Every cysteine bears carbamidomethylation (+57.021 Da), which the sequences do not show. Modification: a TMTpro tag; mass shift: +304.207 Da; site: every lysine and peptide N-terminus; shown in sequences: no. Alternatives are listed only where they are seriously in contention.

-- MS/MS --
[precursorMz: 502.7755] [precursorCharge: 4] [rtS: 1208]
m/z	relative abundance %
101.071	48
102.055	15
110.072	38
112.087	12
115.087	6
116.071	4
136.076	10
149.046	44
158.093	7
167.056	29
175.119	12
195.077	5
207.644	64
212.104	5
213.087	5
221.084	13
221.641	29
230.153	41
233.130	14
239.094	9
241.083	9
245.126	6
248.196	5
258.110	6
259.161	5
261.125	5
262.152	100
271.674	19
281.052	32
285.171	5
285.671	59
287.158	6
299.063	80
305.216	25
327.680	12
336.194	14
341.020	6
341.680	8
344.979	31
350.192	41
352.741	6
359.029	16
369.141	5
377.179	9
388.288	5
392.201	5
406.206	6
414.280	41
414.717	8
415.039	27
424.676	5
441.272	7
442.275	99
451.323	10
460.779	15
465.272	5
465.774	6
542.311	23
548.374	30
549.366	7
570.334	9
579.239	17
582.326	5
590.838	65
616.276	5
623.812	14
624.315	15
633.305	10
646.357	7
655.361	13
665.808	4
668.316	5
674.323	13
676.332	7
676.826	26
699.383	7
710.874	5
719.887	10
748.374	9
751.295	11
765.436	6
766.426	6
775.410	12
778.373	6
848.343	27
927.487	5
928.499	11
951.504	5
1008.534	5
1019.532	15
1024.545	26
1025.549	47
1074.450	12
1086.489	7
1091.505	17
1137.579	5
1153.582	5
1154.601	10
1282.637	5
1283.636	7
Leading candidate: HQEEPYSERPK
Confidence: 99%
Modified residues: only the fixed ones
Molecular formula: C76[13C]14H140N20[15N]4O27
Calculated mass: 2007.0671 Da
Precursor mass error: +2.9 ppm
Share of listed intensity explained: 38%
Bonds covered: 9 of 10
Source protein: Centrosomal protein of 170 kDa protein B (Cep170b, Q80U49)
Species: Mus musculus
Neutral mass: 2007.073 Da
Explained peaks: 442.275: b1, 590.838: y7²⁺, 285.671: b2²⁺, 101.071: imm(Q), 350.192: b3²⁺, 414.280: a1, 110.072: imm(H), 548.374: y2, 221.641: b1²⁺, 305.216: cleaved tag, 542.311: y6²⁺, 460.779: y5²⁺, 102.055: imm(E), 655.361: y8²⁺, 112.087: imm(R-NH3), 136.076: imm(Y), 633.305: PYSER internal, 719.887: y9²⁺, 451.323: y1, 570.334: b2, 414.717: b4²⁺, 341.680: b3-NH3²⁺, 646.357: y8-H2O²⁺, 699.383: b3, 406.206: b4-NH3²⁺, 352.741: y3²⁺, 710.874: y9-H2O²⁺, 582.326: y7-NH3²⁺

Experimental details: The sample originates from Mus musculus. Sample conditions: material: medial prefrontal cortex. Cleavage enzyme: trypsin. Instrument = Orbitrap Fusion Lumos.